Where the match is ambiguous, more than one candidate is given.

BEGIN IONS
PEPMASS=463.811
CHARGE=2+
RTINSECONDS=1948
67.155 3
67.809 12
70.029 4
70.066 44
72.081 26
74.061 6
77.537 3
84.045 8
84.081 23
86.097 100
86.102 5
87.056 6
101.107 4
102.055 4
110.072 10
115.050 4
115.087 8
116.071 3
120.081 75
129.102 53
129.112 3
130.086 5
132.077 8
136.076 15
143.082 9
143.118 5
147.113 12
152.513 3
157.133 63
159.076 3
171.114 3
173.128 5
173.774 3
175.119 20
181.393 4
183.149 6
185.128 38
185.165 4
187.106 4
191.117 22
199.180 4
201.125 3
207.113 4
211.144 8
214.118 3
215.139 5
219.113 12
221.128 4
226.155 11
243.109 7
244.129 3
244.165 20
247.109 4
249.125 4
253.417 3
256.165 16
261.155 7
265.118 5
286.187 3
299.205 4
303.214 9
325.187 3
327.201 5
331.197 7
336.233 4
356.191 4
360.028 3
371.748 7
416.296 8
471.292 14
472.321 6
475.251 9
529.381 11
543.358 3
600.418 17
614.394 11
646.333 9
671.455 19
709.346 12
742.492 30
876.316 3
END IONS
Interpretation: ALAAALLRK
Chance of being right: 99%
Intensity explained: 46%
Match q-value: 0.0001
Measured neutral mass: 925.607 Da
Order taken from the database: A1-L2
Fragment annotation: imm K-NH3 at 84.081 | imm L/I at 86.097 | imm K at 101.107 | y1-H2O+ at 129.102 | imm R at 129.112 | y1-NH3+ at 130.086 | y1+ at 147.113 | a2+ at 157.133 | b2+ at 185.128 | AAA internal at 214.118 | b3+ at 256.165 | y2-NH3+ at 286.187 | a4+ at 299.205 | y2+ at 303.214 | b4+ at 327.201 | y6++ at 336.233 | y7++ at 371.748 | y3+ at 416.296 | y4+ at 529.381 | y5+ at 600.418 | y6+ at 671.455 | y7+ at 742.492

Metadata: Proteins were proteolysed with trypsin. Tandem mass spectra were obtained on Q Exactive by means of HCD fragmentation.